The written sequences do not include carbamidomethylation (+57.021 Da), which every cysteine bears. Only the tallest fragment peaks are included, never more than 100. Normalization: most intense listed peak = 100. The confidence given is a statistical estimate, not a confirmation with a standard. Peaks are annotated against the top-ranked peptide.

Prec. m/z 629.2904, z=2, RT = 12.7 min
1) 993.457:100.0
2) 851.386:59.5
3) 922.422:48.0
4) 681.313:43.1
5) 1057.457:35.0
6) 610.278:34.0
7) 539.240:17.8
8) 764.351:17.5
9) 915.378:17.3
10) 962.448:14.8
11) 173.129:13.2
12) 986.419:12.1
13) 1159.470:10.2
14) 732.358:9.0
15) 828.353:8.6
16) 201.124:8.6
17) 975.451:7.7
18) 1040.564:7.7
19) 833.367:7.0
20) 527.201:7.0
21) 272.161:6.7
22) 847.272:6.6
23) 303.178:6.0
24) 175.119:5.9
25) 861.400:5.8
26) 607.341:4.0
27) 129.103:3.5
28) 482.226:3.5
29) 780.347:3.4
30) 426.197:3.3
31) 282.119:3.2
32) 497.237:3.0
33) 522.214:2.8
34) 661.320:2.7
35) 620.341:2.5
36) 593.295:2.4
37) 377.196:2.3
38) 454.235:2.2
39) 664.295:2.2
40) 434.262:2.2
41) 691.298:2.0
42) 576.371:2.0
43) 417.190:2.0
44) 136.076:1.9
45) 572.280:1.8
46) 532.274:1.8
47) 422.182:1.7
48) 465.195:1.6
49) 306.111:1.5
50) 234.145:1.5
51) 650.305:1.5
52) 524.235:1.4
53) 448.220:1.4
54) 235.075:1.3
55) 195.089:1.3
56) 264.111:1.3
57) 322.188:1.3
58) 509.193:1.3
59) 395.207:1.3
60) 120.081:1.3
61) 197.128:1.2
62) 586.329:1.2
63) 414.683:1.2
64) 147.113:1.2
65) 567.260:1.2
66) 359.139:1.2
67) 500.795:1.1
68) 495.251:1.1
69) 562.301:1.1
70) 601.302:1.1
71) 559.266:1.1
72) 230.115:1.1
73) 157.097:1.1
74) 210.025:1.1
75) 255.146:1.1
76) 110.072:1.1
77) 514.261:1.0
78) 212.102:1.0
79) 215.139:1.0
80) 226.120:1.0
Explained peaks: 175.119 is y1; 322.188 is y2; 539.240 is y4; 610.278 is y5; 681.313 is y6; 828.353 is y7; 414.683 is y7++; 915.378 is y8; 986.419 is y9; 1057.457 is y10; 201.124 is b2; 272.161 is b3; 465.195 is y3-NH3; 522.214 is y4-NH3; 664.295 is y6-NH3; 764.351 is y7-CH4SO; 851.386 is y8-CH4SO; 922.422 is y9-CH4SO; 993.457 is y10-CH4SO; 173.129 is a2; 212.102 is internal AAS-H2O; 230.115 is internal AAS; 306.111 is internal ASM[+15.9949]; 120.081 is immonium F
Peptide candidates:
- TVAASM[+15.9949]AAGCFR - 99%
Modified residues: oxidation on M6
Calculated monoisotopic mass: 1256.5642 Da
Precursor error: +1.6 ppm
Share of listed intensity explained: 73%
Cleavages seen: 9 of 11
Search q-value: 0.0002
Protein match: Mitochondrial carrier protein (PPAR00522_LOCUS7748, A0A7S0UTU9)
Position in protein: 201-212
Order taken from the database: T1-V2, G9-C10

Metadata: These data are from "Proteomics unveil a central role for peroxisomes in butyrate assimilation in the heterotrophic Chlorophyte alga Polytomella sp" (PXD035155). The specimen is from Polytomella sp. SAG 198.80. The study asks which metabolic pathways let the non-photosynthetic green alga Polytomella sp. assimilate butyrate, a volatile fatty acid found in dark fermentation effluents. Cells were grown on acetate or butyrate at 1 gC/L, sampled in exponential phase and compared by label-free quantitative proteomics, with three biological replicates per carbon source. Sample conditions: strain: SAG 198.80; material: cells; medium: HAP medium with acetate (1 gC/L); time: exponential growth phase. Cleaved with trypsin. Acquired on Q Exactive HF.